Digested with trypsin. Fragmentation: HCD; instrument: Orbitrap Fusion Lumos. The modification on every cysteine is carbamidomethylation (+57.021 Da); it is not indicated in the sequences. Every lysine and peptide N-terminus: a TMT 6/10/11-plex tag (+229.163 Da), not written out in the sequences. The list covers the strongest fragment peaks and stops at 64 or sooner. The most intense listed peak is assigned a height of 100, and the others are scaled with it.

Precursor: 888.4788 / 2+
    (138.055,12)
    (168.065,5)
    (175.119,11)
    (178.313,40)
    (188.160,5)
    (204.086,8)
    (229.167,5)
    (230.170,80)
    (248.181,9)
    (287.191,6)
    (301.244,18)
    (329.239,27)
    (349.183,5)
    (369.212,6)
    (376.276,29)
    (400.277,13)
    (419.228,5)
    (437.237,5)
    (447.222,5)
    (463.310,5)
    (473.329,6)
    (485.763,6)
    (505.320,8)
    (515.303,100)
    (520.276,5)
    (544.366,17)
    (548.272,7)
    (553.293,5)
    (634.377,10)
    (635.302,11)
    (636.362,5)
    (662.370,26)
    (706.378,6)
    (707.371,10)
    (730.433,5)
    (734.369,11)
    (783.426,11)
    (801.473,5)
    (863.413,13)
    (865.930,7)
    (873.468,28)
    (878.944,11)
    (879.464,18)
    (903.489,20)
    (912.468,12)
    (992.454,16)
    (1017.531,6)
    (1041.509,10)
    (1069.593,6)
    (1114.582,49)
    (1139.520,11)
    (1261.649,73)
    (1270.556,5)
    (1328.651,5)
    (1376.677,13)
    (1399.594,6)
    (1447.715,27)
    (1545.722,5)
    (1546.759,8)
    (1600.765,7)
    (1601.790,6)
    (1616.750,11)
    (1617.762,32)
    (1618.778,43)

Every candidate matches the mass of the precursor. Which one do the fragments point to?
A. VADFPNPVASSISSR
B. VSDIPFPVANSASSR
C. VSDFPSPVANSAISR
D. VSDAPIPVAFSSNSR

VADFPNPVASSISSR, option A.

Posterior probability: 99%
Matched peaks: {"y1": 175.119, "whole tag": 230.170, "a1": 301.244, "b1": 329.239, "y3": 349.183, "b2": 400.277, "b3": 515.303, "a4": 634.377, "b4": 662.370, "y7": 707.371, "b6": 873.468, "p-H2O++": 879.464, "y9": 903.489, "y10": 1017.531, "b8": 1069.593, "y11": 1114.582, "y12": 1261.649, "y13": 1376.677, "y14": 1447.715}
Likely interfering peptide: GCTSVEEFMEK (2+), giving y1 376.276, b2 447.222, y2 505.320, b3 548.272, b4 635.302, y3 636.362, b5 734.369, y4 783.426, b6 863.413, y5 912.468, b7 992.454, y6 1041.509, b8 1139.520, b9 1270.556